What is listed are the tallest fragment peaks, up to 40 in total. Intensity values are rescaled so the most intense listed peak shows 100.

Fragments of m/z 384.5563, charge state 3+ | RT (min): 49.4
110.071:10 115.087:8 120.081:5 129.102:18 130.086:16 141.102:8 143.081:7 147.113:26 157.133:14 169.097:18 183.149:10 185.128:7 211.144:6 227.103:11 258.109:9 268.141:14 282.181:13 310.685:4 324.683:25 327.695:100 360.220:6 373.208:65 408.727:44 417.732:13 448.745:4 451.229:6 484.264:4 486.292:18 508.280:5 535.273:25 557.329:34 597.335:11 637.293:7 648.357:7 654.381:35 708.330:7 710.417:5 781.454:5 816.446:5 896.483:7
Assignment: LAADALHEAIK, 90%
Modified residues: none | Calculated mass: 1150.6346 Da | Share of listed intensity explained: 20% | Cleavages seen: 6 of 10 | Specificity: one end was not made by the enzyme
Peak assignments:
110.071 10 H immonium
115.087 8 ?
120.081 5 ?
129.102 18 y1-H2O
130.086 16 y1-NH3
141.102 8 ?
143.081 7 ?
147.113 26 y1
157.133 14 a2
169.097 18 ?
183.149 10 ?
185.128 7 b2
211.144 6 ?
227.103 11 ?
258.109 9 ?
268.141 14 ?
282.181 13 ?
310.685 4 ?
324.683 25 ?
327.695 100 ?
360.220 6 ?
373.208 65 ?
408.727 44 ?
417.732 13 ?
448.745 4 y8^2
451.229 6 ?
484.264 4 y9^2
486.292 18 ?
508.280 5 ?
535.273 25 ?
557.329 34 ?
597.335 11 y5
637.293 7 ?
648.357 7 ?
654.381 35 ?
708.330 7 ?
710.417 5 y6
781.454 5 y7
816.446 5 ?
896.483 7 y8

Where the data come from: The peptides result from digestion with trypsin. Fragmentation was carried out by HCD, with Orbitrap Exploris 480 as the instrument.